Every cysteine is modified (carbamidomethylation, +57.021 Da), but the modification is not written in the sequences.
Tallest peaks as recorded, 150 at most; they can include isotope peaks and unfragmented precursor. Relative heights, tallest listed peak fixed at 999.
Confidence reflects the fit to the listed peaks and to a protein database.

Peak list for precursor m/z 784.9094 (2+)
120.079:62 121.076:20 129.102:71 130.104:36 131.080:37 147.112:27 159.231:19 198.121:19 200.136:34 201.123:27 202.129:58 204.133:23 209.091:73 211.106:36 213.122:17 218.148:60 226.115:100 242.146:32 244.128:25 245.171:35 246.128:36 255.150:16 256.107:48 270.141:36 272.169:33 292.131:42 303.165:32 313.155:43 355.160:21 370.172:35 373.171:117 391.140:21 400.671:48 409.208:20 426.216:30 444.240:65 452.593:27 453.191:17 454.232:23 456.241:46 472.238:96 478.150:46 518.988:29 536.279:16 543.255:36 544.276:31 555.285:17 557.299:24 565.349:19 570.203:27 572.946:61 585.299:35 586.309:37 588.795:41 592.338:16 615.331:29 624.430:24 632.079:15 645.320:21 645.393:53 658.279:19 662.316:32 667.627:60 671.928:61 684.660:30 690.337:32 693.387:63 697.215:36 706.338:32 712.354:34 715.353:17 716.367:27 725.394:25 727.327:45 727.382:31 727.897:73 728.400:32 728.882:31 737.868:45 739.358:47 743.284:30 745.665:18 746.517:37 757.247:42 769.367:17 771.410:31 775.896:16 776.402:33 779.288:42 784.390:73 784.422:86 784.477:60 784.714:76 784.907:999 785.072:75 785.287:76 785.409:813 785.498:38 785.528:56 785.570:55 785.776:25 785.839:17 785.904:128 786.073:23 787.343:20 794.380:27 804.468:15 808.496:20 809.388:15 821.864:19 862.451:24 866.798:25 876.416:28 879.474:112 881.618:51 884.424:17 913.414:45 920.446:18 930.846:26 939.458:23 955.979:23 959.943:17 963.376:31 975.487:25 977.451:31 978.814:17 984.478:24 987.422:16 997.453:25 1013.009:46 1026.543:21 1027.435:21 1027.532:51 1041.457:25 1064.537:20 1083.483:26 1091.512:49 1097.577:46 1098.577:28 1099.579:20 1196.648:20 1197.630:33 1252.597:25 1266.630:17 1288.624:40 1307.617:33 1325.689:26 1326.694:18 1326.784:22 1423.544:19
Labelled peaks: {"147.112": "y1 +K", "218.148": "y2 +A", "592.338": "y5 +NLF", "693.387": "y6 +T", "879.474": "y7 +W", "1026.543": "y8 +F", "1097.577": "y9 +A", "1196.648": "y10 +V", "1325.689": "y11 +E", "727.382": "y12 2+ +K", "244.128": "b2 +DK", "373.171": "b3 +E", "472.238": "b4 +V", "690.337": "b6 +AF", "876.416": "b7 +W", "977.451": "b8 +T", "1091.512": "b9 +N", "129.102": "y1-H2O", "201.123": "y2-NH3", "862.451": "y7-NH3", "226.115": "b2-H2O", "355.160": "b3-H2O", "454.232": "b4-H2O", "775.896": "p-H2O 2+", "776.402": "p-NH3 2+", "784.907": "p 2+", "120.079": "F immonium", "785.409": "p 2+ isotope", "1098.577": "y9 isotope", "1099.579": "y9 2nd isotope", "1326.694": "y11 isotope"}
Proposed peptide: DKEVAFWTNLFAK (prob. 0.99)
Elemental formula: C75H109N17O20 | Calculated mass: 1567.8035 Da | Precursor error: +0.5 ppm | Backbone bonds with an ion: 11 of 12 | Protein match: Liver carboxylesterase 1 (CES1, P23141) | Measured neutral mass: 1567.804 Da

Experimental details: Biological source: Homo sapiens. Sample details: strain: HepaRG; material: differentiated HepaRG cells; genotype: vector control. Proteins were subjected to digestion with trypsin. MS instrument: 6550 iFunnel Q-TOF LC/MS.